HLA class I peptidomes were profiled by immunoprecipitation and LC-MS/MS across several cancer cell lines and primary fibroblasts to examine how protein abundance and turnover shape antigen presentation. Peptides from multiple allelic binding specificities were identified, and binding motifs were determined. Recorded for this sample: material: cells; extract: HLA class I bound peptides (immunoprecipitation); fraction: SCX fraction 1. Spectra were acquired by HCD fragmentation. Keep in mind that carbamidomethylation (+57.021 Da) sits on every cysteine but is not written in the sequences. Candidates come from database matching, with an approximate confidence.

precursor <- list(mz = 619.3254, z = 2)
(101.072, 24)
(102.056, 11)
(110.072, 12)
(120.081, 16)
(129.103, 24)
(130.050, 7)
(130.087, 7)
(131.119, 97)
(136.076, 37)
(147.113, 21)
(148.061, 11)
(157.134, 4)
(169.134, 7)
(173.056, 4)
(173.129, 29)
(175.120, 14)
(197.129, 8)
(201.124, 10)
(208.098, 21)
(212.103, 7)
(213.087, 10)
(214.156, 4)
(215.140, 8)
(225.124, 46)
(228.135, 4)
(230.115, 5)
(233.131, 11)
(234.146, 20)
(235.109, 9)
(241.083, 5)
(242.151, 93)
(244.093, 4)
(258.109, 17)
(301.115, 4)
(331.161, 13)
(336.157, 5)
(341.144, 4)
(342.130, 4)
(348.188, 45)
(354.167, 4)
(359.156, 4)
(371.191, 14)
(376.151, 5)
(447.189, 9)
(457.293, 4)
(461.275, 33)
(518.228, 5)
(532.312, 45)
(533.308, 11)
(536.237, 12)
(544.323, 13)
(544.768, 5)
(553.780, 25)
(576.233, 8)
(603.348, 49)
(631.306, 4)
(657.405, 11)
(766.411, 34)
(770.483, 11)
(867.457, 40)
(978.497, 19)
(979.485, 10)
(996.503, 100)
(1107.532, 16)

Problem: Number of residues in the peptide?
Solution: Residues: 11.

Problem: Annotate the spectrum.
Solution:
ion	m/z
y1 +K	147.113
y2 +S	234.146
y3 +N	348.188
y4 +L	461.275
y5 +A	532.312
y6 +A	603.348
y7 +Y	766.411
y8 +T	867.457
y9 +Q(+0.98)	996.503
b2 +LQ	242.151
b3 +Q(+0.98)	371.191
y1-H2O	129.103
y1-NH3	130.087
y3-NH3	331.161
y9-H2O	978.497
y9-NH3	979.485
y10-NH3	1107.532
y10-H2O²⁺	553.780
b2-NH3	225.124
b3-NH3	354.167
a2	214.156
internal LN	228.135
internal QQ(+0.98)-CO	230.115
internal YA	235.109
internal QQ(+0.98)	258.109
internal TYA	336.157
internal QQ(+0.98)T-H2O	341.144
internal QQ(+0.98)T	359.156
imm. Q	101.072
imm. Y	136.076

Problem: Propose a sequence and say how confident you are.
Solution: LQQ(+0.98)TYAALNSK
Reliability: 0.99